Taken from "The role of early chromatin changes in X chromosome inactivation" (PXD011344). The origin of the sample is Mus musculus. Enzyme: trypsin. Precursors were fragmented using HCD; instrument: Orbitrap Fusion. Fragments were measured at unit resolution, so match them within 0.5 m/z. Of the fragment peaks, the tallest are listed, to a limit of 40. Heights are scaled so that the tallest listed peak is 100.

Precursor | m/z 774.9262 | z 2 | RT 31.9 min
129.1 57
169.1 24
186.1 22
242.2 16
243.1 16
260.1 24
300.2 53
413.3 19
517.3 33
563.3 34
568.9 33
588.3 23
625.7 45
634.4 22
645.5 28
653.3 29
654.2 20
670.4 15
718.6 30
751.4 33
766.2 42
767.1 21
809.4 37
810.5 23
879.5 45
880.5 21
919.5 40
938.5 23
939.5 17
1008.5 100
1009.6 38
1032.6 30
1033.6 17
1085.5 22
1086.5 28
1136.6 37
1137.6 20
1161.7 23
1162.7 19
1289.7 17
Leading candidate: LGELKEQYAASLAR - 0.99
Mods: none
Molecular formula: C68H113N19O22
Calculated monoisotopic mass: 1547.8308 Da
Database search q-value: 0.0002
Measured neutral mass: 1547.838 Da
Order not fixed by the main ion series: G2-E3, A10-R14
Marked peaks:
b3+	300.2
b4+	413.3
y5+	517.3
y10++	568.9
y6+	588.3
y11++	625.7
b6-NH3+	653.3
b6+	670.4
y13++	718.6
y7+	751.4
precursor-H2O++	766.2
y8+	879.5
y8+ isotope	880.5
y9+	1008.5
y9+ isotope	1009.6
b9+	1032.6
b9+ isotope	1033.6
b10-H2O+	1085.5
b10-NH3+	1086.5
y10+	1136.6
y10+ isotope	1137.6